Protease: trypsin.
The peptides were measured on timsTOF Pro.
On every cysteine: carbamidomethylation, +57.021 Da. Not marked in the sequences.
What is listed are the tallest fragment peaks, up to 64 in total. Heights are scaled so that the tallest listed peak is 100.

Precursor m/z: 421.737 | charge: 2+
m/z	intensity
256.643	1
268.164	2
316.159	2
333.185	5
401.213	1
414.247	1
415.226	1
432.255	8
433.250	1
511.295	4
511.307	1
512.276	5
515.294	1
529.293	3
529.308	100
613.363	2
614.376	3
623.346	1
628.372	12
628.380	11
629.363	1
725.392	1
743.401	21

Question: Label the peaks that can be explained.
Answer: y3+ +SAR (333.19), y4+ +V (432.26), y5+ +P (529.31), y6+ +V (628.38), y7+ +D (743.40), y3-NH3+ (316.16), y4-H2O+ (414.25), y4-NH3+ (415.23), y5-H2O+ (511.30), y5-NH3+ (512.28), y5-NH3++ (256.64), y7-H2O+ (725.39)

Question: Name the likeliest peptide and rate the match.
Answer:
#1 VDVPVSAR (near certain)

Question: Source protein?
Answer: Probable glycine dehydrogenase (decarboxylating) subunit 1 (gcvPA, Q9A353), residues 28 to 35.

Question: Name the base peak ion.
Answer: m/z 529.308 is y5+: the last 5 residues (PVSAR), charge 1+.

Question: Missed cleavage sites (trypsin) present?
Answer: No site was missed.